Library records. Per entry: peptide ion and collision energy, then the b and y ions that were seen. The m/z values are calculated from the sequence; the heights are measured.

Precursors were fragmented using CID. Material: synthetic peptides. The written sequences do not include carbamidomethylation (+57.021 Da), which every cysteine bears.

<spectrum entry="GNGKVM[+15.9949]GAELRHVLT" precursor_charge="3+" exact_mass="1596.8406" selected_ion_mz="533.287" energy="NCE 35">
<peak_mz>172.07 229.09 233.15 235.14 302.15 313.19 330.66 332.22 357.19 366.18 369.73 430.70 434.26 456.26 469.28 498.29 565.29 571.80 603.29 621.34 625.38 633.82 660.31 683.36 685.38 713.90 731.35 738.46 739.90 860.39 867.50 973.48 995.56 1241.67</peak_mz>
<int>4 5 48 1 2 1 2 6 10 5 32 6 32 532 18 20 33 20 17 90 59 602 11 999 34 95 60 20 282 18 17 1 2 1</int>
<assignment>"b2" "b3" "y2" "y4²⁺" "b6²⁺" "y5²⁺" "b7²⁺" "y3" "b4" "b8²⁺" "y6²⁺" "b9²⁺" "y7²⁺" "b5" "y4" "y9²⁺" "b11²⁺" "y10²⁺" "b6" "y11²⁺" "y5" "b12²⁺" "b7" "b13²⁺" "y12²⁺" "y13²⁺" "b8" "y6" "b14²⁺" "b9" "y7" "b10" "y9" "y11"</assignment>
</spectrum>

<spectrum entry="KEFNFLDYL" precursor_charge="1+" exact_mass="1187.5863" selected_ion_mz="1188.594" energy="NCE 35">
<peak_mz>405.21 410.19 519.26 523.28 666.32 670.34 779.41 784.39 894.44 931.46 1057.50 1060.50</peak_mz>
<int>31 2 52 6 110 14 301 20 999 23 857 11</int>
<assignment>"b3" "y3" "b4" "y4" "b5" "y5" "b6" "y6" "b7" "y7" "b8" "y8"</assignment>
</spectrum>

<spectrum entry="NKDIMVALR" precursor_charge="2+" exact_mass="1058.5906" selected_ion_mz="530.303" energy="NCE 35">
<peak_mz>175.12 229.66 236.13 243.15 288.20 295.18 351.72 358.17 359.24 386.70 409.23 443.25 458.31 471.26 473.28 589.35 602.30 701.37 702.43 772.40 817.46 885.49 945.55</peak_mz>
<int>24 3 1 127 25 2 1 180 122 3 1 14 131 171 175 386 49 61 492 23 999 38 1</int>
<assignment>"y1" "y4²⁺" "b4²⁺" "b2" "y2" "y5²⁺" "y6²⁺" "b3" "y3" "b7²⁺" "y7²⁺" "b8²⁺" "y4" "b4" "y8²⁺" "y5" "b5" "b6" "y6" "b7" "y7" "b8" "y8"</assignment>
</spectrum>

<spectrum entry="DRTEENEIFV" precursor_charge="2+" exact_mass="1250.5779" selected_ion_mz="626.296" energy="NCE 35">
<peak_mz>265.15 272.14 316.14 373.16 373.18 378.24 437.68 494.22 502.23 507.28 567.76 631.27 745.31 750.37 874.35 879.41 980.46 987.44 1134.51 1136.56</peak_mz>
<int>251 5 2 5 5 17 12 133 16 9 999 15 17 6 84 6 5 679 49 3</int>
<assignment>"y2" "b2" "b5²⁺" "b6²⁺" "b3" "y3" "b7²⁺" "b8²⁺" "b4" "y4" "b9²⁺" "b5" "b6" "y6" "b7" "y7" "y8" "b8" "b9" "y9"</assignment>
</spectrum>

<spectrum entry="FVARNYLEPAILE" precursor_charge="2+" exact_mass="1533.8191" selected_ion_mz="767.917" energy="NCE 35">
<peak_mz>247.14 261.14 318.18 374.23 445.27 474.28 542.32 545.79 581.31 588.33 637.85 644.85 671.36 694.38 694.39 751.39 784.45 864.47 947.51 993.52 1061.55 1090.57 1161.61 1217.65 1274.69 1288.69 1387.76 1387.77</peak_mz>
<int>1 130 2 20 6 10 799 11 139 9 671 17 128 851 851 33 12 170 6 999 9 6 96 5 387 8 5 5</int>
<assignment>"b2" "y2" "b3" "y3" "y4" "b4" "y5" "b9²⁺" "b10²⁺" "b5" "b11²⁺" "y11²⁺" "y6" "y12²⁺" "b12²⁺" "b6" "y7" "b7" "y8" "b8" "y9" "b9" "b10" "y10" "b11" "y11" "y12" "b12"</assignment>
</spectrum>

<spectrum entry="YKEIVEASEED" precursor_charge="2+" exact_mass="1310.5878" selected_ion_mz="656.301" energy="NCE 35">
<peak_mz>263.09 292.17 317.18 392.13 417.22 421.21 479.16 525.26 534.29 550.20 574.77 589.78 633.36 679.24 762.40 778.31 833.44 891.39 920.47 1020.44 1049.52 1148.53 1178.56</peak_mz>
<int>136 71 1 40 146 57 298 47 368 367 7 577 999 697 501 421 691 43 185 101 280 6 50</int>
<assignment>"y2" "b2" "b5²⁺" "y3" "b7²⁺" "b3" "y4" "b9²⁺" "b4" "y5" "y10²⁺" "b10²⁺" "b5" "y6" "b6" "y7" "b7" "y8" "b8" "y9" "b9" "y10" "b10"</assignment>
</spectrum>

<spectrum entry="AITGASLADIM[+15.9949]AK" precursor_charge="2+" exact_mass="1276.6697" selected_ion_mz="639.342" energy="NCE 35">
<peak_mz>185.13 218.15 286.18 343.20 365.19 389.21 414.23 432.73 468.25 478.27 496.76 501.27 547.28 593.30 603.82 614.35 664.33 685.39 777.42 800.41 864.45 913.50 935.49 992.51 1060.53 1093.56 1131.57</peak_mz>
<int>18 32 66 21 204 6 176 18 19 154 29 159 600 536 13 288 999 229 370 129 631 152 113 240 64 246 61</int>
<assignment>"b2" "y2" "b3" "b4" "y3" "y7²⁺" "b5" "y8²⁺" "y9²⁺" "y4" "y10²⁺" "b6" "y11²⁺" "y5" "y12²⁺" "b7" "y6" "b8" "y7" "b9" "y8" "b10" "y9" "y10" "b11" "y11" "b12"</assignment>
</spectrum>

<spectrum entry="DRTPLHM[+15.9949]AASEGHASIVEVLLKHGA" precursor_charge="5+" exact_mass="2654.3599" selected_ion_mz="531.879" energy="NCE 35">
<peak_mz>187.10 213.47 235.62 246.49 263.16 272.14 284.14 289.51 292.16 313.49 319.70 337.17 360.23 360.69 366.18 369.24 373.18 389.24 409.19 412.23 428.20 433.76 434.21 458.60 469.73 470.24 483.29 497.57 505.25 520.62 525.31 526.58 539.83 548.76 549.63 564.27 573.31 583.32 583.35 596.99 597.29 613.29 618.87 638.40 646.00 673.33 687.40 691.69 710.33 715.91 720.38 729.38 737.47 745.84 748.72 761.74 780.43 789.36 791.42 795.42 823.95 845.90 847.45 859.47 866.51 867.41 895.44 938.45 959.96 965.58 1009.49 1009.49 1037.03 1066.03 1078.66 1165.69 1192.62 1225.56 1236.73 1282.58 1283.66</peak_mz>
<int>59 85 67 32 95 25 606 21 16 26 233 11 612 612 25 765 58 24 50 347 33 31 365 169 251 209 231 617 858 269 369 41 118 135 173 307 210 747 747 576 576 485 999 880 289 242 142 163 87 71 195 41 187 75 231 51 87 109 39 75 67 200 59 73 68 53 189 6 538 35 106 106 1 25 1 2 1 1 2 2 1</int>
<assignment>"b3²⁺" "y6³⁺" "b4²⁺" "y7³⁺" "y5²⁺" "b2" "y3" "y8³⁺" "b5²⁺" "b8³⁺" "y6²⁺" "b9³⁺" "y10³⁺" "b6²⁺" "b10³⁺" "y7²⁺" "b3" "y11³⁺" "b11³⁺" "y4" "b12³⁺" "y8²⁺" "b7²⁺" "y13³⁺" "b8²⁺" "b4" "y9²⁺" "b14³⁺" "b9²⁺" "y15³⁺" "y5" "b15³⁺" "y10²⁺" "b10²⁺" "y16³⁺" "b16³⁺" "y17³⁺" "b5" "y11²⁺" "y18³⁺" "b17³⁺" "b11²⁺" "y12²⁺" "y6" "y19³⁺" "b19³⁺" "y13²⁺" "y20³⁺" "b13²⁺" "y14²⁺" "b6" "y21³⁺" "y7" "b14²⁺" "b21³⁺" "y22³⁺" "y15²⁺" "b15²⁺" "b22³⁺" "y23³⁺" "y16²⁺" "b16²⁺" "y24³⁺" "y17²⁺" "y8" "b7" "b17²⁺" "b8" "b18²⁺" "y9" "b9" "b19²⁺" "y20²⁺" "b20²⁺" "y10" "y11" "y23²⁺" "b11" "y12" "b12" "b24²⁺"</assignment>
</spectrum>

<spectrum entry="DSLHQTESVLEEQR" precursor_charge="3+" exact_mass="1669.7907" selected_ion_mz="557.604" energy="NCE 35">
<peak_mz>175.12 203.07 216.61 227.11 281.14 303.18 316.15 337.68 341.66 387.21 406.18 430.73 432.22 449.70 453.21 495.25 499.23 545.77 561.26 581.27 609.80 620.30 674.35 678.33 682.32 684.82 734.87 748.85 773.42 811.36 860.45 898.39 997.46 1090.54 1110.54 1239.59</peak_mz>
<int>52 8 12 4 19 244 10 400 16 95 81 96 481 103 10 23 683 229 23 22 7 385 999 9 19 202 14 128 35 104 87 121 324 1 21 4</int>
<assignment>"y1" "b2" "y3²⁺" "b4²⁺" "y4²⁺" "y2" "b3" "y5²⁺" "b6²⁺" "y6²⁺" "b7²⁺" "y7²⁺" "y3" "b8²⁺" "b4" "y8²⁺" "b9²⁺" "y9²⁺" "y4" "b5" "y10²⁺" "b11²⁺" "y5" "y11²⁺" "b6" "b12²⁺" "y12²⁺" "b13²⁺" "y6" "b7" "y7" "b8" "b9" "y9" "b10" "b11"</assignment>
</spectrum>

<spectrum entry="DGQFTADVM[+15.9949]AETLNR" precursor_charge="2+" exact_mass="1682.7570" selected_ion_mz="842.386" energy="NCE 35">
<peak_mz>289.16 301.11 402.25 448.18 475.24 503.29 532.76 549.23 568.27 620.27 632.34 692.33 703.37 735.29 756.36 784.87 834.36 850.41 949.48 981.40 1052.44 1064.50 1135.54 1181.48 1236.59 1282.53 1383.66 1395.61 1509.65 1511.72</peak_mz>
<int>134 123 163 137 3 743 12 140 15 199 394 186 540 178 87 80 315 519 402 224 149 999 829 438 649 121 281 147 119 4</int>
<assignment>"y2" "b3" "y3" "b4" "y8²⁺" "y4" "y9²⁺" "b5" "y10²⁺" "b6" "y5" "y12²⁺" "y6" "b7" "y13²⁺" "y14²⁺" "b8" "y7" "y8" "b9" "b10" "y9" "y10" "b11" "y11" "b12" "y12" "b13" "b14" "y13"</assignment>
</spectrum>

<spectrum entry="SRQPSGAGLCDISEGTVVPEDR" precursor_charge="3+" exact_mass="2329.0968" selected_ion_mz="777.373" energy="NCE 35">
<peak_mz>235.13 244.14 290.15 307.16 308.16 342.67 357.69 371.19 372.20 408.22 419.19 469.25 501.25 507.74 516.24 544.76 556.28 565.26 601.31 615.31 621.80 665.31 684.34 714.38 729.84 738.84 741.36 758.35 795.38 808.87 815.43 823.89 854.45 858.40 859.41 872.45 887.92 907.94 931.43 956.47 979.96 1001.49 1014.48 1020.99 1043.99 1078.50 1088.52 1129.51 1201.61 1242.59 1316.63 1329.62 1458.66 1476.66</peak_mz>
<int>6 7 34 6 24 5 6 26 75 5 13 28 22 48 973 62 26 81 36 494 155 85 149 169 317 89 126 136 12 94 85 4 105 350 205 195 37 999 17 28 41 68 31 138 86 31 105 34 7 42 8 14 5 4</int>
<assignment>"b4²⁺" "b2" "y2" "b6²⁺" "y5²⁺" "b7²⁺" "y6²⁺" "b8²⁺" "b3" "y7²⁺" "y3" "b4" "y9²⁺" "b10²⁺" "y4" "y10²⁺" "b5" "b11²⁺" "y11²⁺" "y5" "b12²⁺" "b13²⁺" "b7" "y6" "b14²⁺" "y13²⁺" "b8" "b15²⁺" "y14²⁺" "b16²⁺" "y7" "y15²⁺" "b9" "b17²⁺" "y16²⁺" "y8" "y17²⁺" "b18²⁺" "y18²⁺" "b19²⁺" "y19²⁺" "y9" "b10" "b20²⁺" "y20²⁺" "b21²⁺" "y10" "b11" "y11" "b12" "y12" "b13" "b14" "y13"</assignment>
</spectrum>

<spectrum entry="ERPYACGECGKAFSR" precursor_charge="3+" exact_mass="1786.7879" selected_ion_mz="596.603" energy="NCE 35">
<peak_mz>175.12 192.11 205.11 262.15 286.15 304.68 309.16 333.19 383.20 389.17 409.22 413.21 417.68 477.73 480.26 482.20 506.24 546.27 562.22 586.25 608.35 617.30 621.77 654.78 665.37 690.30 703.30 751.83 763.83 777.33 825.40 829.88 834.36 954.45 963.40 1011.47 1123.43 1171.50 1180.45 1242.54 1308.55 1405.60</peak_mz>
<int>38 5 16 57 273 56 53 107 18 43 281 591 111 113 999 161 206 289 181 192 252 279 82 53 624 165 161 900 65 182 484 81 177 53 449 156 82 17 90 19 6 2</int>
<assignment>"y1" "b3²⁺" "y3²⁺" "y2" "b2" "y5²⁺" "b5²⁺" "y6²⁺" "b3" "b6²⁺" "y3" "y7²⁺" "b7²⁺" "y8²⁺" "y4" "b8²⁺" "y9²⁺" "b4" "b9²⁺" "y10²⁺" "y5" "b5" "y11²⁺" "b11²⁺" "y6" "b12²⁺" "y12²⁺" "y13²⁺" "b13²⁺" "b6" "y7" "y14²⁺" "b7" "y8" "b8" "y9" "b9" "y10" "b10" "y11" "b11" "y12"</assignment>
</spectrum>

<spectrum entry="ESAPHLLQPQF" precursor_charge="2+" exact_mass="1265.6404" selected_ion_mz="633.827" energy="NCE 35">
<peak_mz>217.08 288.12 294.14 318.16 385.17 391.20 487.26 490.27 519.26 522.23 525.79 551.29 569.31 745.42 748.40 876.46 882.48 973.51 979.54 1050.57 1101.57 1137.61</peak_mz>
<int>6 18 81 26 17 948 149 19 375 70 50 624 161 20 419 999 4 40 36 14 104 11</int>
<assignment>"b2" "b3" "y2" "b6²⁺" "b4" "y3" "b9²⁺" "y8²⁺" "y4" "b5" "y9²⁺" "b10²⁺" "y10²⁺" "y6" "b7" "b8" "y7" "b9" "y8" "y9" "b10" "y10"</assignment>
</spectrum>

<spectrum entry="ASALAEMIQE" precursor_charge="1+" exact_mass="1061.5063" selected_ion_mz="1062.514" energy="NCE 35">
<peak_mz>343.20 389.20 414.23 520.24 543.28 649.29 674.32 720.32 787.40 833.41 904.44 915.46 991.48</peak_mz>
<int>9 7 14 45 80 55 502 45 999 46 43 572 7</int>
<assignment>"b4" "y3" "b5" "y4" "b6" "y5" "b7" "y6" "b8" "y7" "y8" "b9" "y9"</assignment>
</spectrum>